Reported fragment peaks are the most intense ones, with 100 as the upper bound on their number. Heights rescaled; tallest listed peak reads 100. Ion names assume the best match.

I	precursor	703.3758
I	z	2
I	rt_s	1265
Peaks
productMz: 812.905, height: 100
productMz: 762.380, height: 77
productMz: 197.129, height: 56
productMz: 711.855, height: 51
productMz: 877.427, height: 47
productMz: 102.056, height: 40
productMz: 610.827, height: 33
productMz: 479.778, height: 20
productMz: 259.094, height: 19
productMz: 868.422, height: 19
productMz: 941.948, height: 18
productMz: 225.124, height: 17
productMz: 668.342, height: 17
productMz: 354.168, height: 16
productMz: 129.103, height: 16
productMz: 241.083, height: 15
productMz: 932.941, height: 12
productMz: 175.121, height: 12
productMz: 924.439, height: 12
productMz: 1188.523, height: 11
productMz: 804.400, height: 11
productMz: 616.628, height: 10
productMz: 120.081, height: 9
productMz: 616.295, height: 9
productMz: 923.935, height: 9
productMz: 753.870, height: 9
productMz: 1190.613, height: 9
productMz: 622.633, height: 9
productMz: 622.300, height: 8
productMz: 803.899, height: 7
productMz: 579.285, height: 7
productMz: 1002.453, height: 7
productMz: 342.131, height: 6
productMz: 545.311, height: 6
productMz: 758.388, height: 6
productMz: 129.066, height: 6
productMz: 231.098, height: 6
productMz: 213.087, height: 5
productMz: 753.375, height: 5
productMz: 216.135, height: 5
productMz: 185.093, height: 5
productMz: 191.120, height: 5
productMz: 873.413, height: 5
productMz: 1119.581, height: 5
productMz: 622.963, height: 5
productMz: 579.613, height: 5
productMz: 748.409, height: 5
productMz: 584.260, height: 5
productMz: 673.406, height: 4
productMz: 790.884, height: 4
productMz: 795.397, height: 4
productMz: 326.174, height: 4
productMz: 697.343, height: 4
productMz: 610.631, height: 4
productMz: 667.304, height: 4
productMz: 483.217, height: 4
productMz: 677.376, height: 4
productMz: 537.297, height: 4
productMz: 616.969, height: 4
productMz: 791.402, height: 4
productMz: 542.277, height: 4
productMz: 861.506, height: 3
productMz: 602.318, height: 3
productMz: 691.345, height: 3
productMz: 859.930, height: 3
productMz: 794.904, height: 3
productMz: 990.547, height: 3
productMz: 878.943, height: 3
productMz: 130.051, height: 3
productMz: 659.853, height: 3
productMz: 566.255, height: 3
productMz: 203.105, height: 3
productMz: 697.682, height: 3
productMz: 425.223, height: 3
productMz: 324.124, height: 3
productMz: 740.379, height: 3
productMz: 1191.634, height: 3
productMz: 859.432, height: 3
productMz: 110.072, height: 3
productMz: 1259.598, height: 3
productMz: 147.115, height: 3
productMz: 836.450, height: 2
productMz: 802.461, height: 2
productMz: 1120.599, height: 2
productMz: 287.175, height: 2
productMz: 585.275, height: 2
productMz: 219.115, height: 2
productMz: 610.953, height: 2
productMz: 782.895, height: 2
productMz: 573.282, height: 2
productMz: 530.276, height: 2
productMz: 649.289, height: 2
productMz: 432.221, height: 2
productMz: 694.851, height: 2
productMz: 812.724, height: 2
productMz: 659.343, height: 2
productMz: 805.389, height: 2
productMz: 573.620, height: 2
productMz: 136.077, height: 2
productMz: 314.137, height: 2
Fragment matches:
147.115,y1 +K
677.376,y6
748.409,y7 +A
861.506,y8 +L
990.547,y9 +E
1119.581,y10 +E
1190.613,y11 +A
659.853,y12(2+) +K
216.135,b2 +SK
287.175,b3 +A
129.103,y1-H2O
694.851,precursor-NH3(2+)
102.056,Imm-E
Candidates:
1. SKAEELASMVNVK: highly likely
Modified residues: none; Chemical formula: C59H104N16O21S; Precursor error: +6.2 ppm; Intensity explained: 10%; Bonds covered: 8 of 12; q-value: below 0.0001

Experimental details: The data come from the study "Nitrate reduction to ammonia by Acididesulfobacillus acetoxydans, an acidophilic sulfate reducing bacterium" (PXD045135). The sample was sourced from Acididesulfobacillus acetoxydans. The digest was prepared with trypsin. Instrument = Orbitrap Exploris 480; fragmentation = HCD.